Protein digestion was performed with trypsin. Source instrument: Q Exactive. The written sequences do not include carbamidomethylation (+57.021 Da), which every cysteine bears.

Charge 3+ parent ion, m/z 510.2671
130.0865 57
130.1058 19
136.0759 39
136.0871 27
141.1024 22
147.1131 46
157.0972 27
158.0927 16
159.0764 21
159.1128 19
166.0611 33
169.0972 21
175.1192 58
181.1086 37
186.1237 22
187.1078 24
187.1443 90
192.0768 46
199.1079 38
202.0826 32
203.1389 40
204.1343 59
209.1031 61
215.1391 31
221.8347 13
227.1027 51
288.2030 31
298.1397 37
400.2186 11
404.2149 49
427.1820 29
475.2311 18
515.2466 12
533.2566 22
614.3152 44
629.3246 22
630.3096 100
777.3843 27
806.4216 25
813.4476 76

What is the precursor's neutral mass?
A neutral mass of 1527.779 Da follows from (m/z − 1.00728) × 3.

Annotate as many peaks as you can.
147.11 is y1 | 204.13 is y2 | 404.21 is y4 | 533.26 is y5 | 630.31 is y6 | 400.22 is b4 | 614.32 is b6 | 130.09 is y1-NH3 | 186.12 is y2-H2O | 187.11 is y2-NH3 | 515.25 is y5-H2O | 298.14 is internal PEA | 427.18 is internal PEAE

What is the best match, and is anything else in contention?
VKGDVDVSVPEAEGK
Match confidence: firm

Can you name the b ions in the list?
b4 and b6.